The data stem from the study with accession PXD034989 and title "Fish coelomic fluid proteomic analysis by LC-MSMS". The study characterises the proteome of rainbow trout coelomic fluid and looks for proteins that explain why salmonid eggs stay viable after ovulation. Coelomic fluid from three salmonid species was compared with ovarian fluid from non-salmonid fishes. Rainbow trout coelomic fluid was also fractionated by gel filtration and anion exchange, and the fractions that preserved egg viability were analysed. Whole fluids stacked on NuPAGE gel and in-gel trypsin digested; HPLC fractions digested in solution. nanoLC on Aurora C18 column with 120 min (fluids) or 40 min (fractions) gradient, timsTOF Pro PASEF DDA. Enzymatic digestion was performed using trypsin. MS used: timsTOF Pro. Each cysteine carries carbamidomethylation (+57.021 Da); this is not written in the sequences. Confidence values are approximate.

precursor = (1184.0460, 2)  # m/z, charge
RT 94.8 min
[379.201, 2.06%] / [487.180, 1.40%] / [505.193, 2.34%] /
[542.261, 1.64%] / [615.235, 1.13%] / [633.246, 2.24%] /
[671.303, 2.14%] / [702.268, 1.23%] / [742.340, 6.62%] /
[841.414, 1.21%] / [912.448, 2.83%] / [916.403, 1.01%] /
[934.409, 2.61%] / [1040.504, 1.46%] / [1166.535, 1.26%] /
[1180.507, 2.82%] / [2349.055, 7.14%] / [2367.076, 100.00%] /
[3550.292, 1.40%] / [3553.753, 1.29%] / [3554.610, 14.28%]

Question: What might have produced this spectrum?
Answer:
1. GGDSSTQSTIM[+15.9949]VFQAVAEYMTK | 99%

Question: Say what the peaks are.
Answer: 379.201 is y3; 542.261 is y4; 671.303 is y5; 742.340 is y6; 841.414 is y7; 912.448 is y8; 1040.504 is y9; 505.193 is b6; 633.246 is b7; 934.409 is b10; 1180.507 is b12; 487.180 is b6-H2O; 615.235 is b7-H2O; 702.268 is b8-H2O; 916.403 is b10-H2O; 2367.076 is precursor

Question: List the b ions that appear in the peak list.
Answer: b6, b7, b10 and b12.

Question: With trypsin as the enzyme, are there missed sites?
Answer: None present.